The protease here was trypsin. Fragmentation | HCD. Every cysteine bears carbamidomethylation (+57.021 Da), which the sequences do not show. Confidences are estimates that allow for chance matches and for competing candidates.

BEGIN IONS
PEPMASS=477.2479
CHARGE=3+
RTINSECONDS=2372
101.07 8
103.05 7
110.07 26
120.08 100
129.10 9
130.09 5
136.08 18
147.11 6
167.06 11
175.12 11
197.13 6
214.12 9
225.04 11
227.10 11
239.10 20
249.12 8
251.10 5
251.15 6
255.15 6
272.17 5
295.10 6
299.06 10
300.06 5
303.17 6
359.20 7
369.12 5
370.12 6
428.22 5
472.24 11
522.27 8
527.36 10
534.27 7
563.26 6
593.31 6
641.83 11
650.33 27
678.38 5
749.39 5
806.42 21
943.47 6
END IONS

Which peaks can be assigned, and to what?
110.07	imm(H)
120.08	imm(F)
136.08	imm(Y)
175.12	y1
214.12	internal GVG
227.10	internal PE
251.10	internal YS
251.15	internal LH
255.15	y2-NH3
272.17	y2
359.20	y3
428.22	y12³⁺
472.24	y9²⁺
522.27	y4
534.27	internal PELHG
593.31	y5
641.83	y12²⁺
650.33	y6
749.39	y7
806.42	y8
943.47	y9

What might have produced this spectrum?
FPELHGVGAYSPR (confidence 99%)